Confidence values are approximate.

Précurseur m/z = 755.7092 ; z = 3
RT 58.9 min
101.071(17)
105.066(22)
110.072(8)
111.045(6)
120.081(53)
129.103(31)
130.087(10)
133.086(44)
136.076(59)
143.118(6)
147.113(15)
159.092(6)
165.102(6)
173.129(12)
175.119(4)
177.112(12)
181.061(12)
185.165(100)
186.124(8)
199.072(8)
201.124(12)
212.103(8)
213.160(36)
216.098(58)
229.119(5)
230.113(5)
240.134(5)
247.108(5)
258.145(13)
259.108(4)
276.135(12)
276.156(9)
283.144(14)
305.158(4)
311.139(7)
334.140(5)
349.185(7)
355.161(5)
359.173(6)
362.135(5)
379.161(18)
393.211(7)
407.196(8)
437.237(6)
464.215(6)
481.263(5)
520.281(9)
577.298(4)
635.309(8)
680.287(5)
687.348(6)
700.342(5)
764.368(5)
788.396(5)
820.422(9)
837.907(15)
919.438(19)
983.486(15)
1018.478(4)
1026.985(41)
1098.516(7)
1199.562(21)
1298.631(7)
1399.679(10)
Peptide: LVSQYFQTVTDYGKDLMEK
Estimated confidence: 0.99
Other possibilities: none
Modified residues: none
Molecular formula: C102H157N23O33S
Calculated monoisotopic mass: 2264.1035 Da
Precursor error: +1.0 ppm
Matched intensity: 77%
Bonds covered: 15 of 18
Source protein: Apolipoprotein A-II (APOA2, P02652)
Position in protein: 33-51
Neutral mass: 2264.106 Da
Stretches of unproven order: L1-V2, S3-Q4, G13-K14
What each peak is:
101.071 immonium Q
120.081 immonium F
129.103 y1-H2O
130.087 y1-NH3
136.076 immonium Y
147.113 y1
173.129 int TV-CO
185.165 a2
186.124 int GK
201.124 int TV
212.103 int QT-H2O
213.160 b2
216.098 int SQ
229.119 int DL
230.113 int QT
258.145 y2-H2O
276.135 int FQ
276.156 y2
283.144 int YF-CO
311.139 int YF
349.185 int YGK
379.161 int SQY
407.196 y3
464.215 int DYGK
520.281 y4
635.309 y5
700.342 y12 2+
764.368 y13 2+
820.422 y7
837.907 y14 2+
919.438 y15 2+
983.486 y8
1018.478 y17-NH3 2+
1026.985 y17 2+
1098.516 y9
1199.562 y10
1298.631 y11
1399.679 y12

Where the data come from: Taxonomy: Homo sapiens. The study characterizes chondroitin sulfate linkage and heavy-chain cross-linkage region glycopeptides of the inter-alpha-trypsin inhibitor complex (bikunin) from human plasma, urine and cerebrospinal fluid. Tryptic glycopeptides were enriched by strong anion exchange with stepwise NaCl elution, partially depolymerized with chondroitinase ABC, and analyzed by LC-MS/MS under varying HCD conditions, including sodium adduct analysis and beta elimination. Conditions of this sample: material: plasma; extract: strong anion exchange eluate, 0.4 M NaCl, chondroitinase ABC; method: Q Exactive, HCD. Fragmentation used: HCD.